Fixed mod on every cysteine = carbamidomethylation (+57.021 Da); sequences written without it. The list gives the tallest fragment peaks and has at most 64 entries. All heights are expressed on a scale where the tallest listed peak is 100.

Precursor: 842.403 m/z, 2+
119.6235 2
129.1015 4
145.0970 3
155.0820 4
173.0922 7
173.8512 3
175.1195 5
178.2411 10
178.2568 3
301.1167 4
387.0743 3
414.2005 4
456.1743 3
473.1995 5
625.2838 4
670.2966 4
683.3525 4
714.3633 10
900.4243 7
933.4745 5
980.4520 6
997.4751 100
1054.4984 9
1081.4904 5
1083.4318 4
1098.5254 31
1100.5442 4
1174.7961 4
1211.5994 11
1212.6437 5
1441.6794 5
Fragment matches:
y1 175.1195
y5 714.3633
y7 900.4243
y8 997.4751
y9 1098.5254
y10 1211.5994
b2 173.0922
b5 473.1995
y8-17 980.4520
y9-17 1081.4904
b2-18 155.0820
b5-17 456.1743
a2 145.0970
internal ADN 301.1167
internal ADNL 414.2005
Best match: ATADNLTPGETYQFR
Match confidence: firm
PTMs: none
Formula: C73H110N20O26
Calculated monoisotopic mass: 1682.7900 Da
Intensity explained: 74%
Bonds covered: 7 of 14
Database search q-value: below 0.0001
Protein: Twitchin (unc-22, Q23551)
Position in protein: 3815-3829
Species: Caenorhabditis elegans

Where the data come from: The analysed material came from Caenorhabditis elegans. Experimental condition: material: whole body; genotype: wild type; treatment: Escherichia coli OP50 (control); time: 12 h post L4 (young adult); medium: peptone-free medium plates. Proteins were digested with trypsin. Instrument: Orbitrap Fusion Lumos; fragmentation: HCD.